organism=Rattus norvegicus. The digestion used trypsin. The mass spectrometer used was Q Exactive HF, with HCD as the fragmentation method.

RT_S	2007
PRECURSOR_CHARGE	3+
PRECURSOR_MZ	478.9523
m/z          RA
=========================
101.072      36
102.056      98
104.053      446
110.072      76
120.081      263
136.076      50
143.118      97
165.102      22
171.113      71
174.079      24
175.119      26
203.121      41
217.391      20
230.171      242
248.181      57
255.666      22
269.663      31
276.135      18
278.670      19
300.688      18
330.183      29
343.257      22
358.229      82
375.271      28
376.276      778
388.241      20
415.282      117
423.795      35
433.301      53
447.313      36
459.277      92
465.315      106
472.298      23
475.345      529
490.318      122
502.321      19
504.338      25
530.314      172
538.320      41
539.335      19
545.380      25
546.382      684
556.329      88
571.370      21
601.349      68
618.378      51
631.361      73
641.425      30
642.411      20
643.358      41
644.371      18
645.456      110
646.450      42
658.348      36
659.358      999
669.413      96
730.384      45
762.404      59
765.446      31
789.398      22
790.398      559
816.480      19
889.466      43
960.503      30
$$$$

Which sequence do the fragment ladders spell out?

Since the precursor at m/z 478.9523 has charge 3+, its neutral mass is 1433.835 Da.

y ladder from the C-terminus, baseline water + proton = 19.018:
y1 376.276: +357.258 = K(+229.16)
y2 475.345: +99.069 = V
y3 546.382: +71.037 = A
y4 645.456: +99.074 = V
The whole peptide (MH+) lies 789.39 above the last y ion, matching a stretch of undetermined residues

The b series is read from the N-terminus and starts from a proton (1.007):
b2 388.241: +387.234 = a gap, perhaps A + S, or G + T, after taking off the terminal +229.16
b3 459.277: +71.036 = A
b4 530.314: +71.037 = A
b5 659.358: +129.044 = E
b6 790.398: +131.040 = M
b7 889.466: +99.068 = V
b8 960.503: +71.037 = A
Interval from the last b ion to the full peptide (MH+ less H2O): 456.33 = a gap, perhaps K(+229.16) + V

Reading, N- to C-terminus: [gap 387.234]AAEMVAVK[TMT6plex] (unresolved stretches are given as masses).

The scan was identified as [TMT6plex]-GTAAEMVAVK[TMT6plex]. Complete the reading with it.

- [TMT6plex]-GT: calculated 387.232, observed 387.234
Whole peptide: calculated 1433.832 Da, measured 1433.835.

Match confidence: 99%
Labelled peaks: 376.276 y(1), 475.345 y(2), 546.382 y(3), 645.456 y(4), 388.241 b(2), 459.277 b(3), 530.314 b(4), 659.358 b(5), 790.398 b(6), 889.466 b(7), 960.503 b(8), 502.321 a(4), 631.361 a(5), 762.404 a(6), 143.118 VA-CO internal, 171.113 VA internal, 102.056 imm. E, 104.053 imm. M, 230.171 tag ion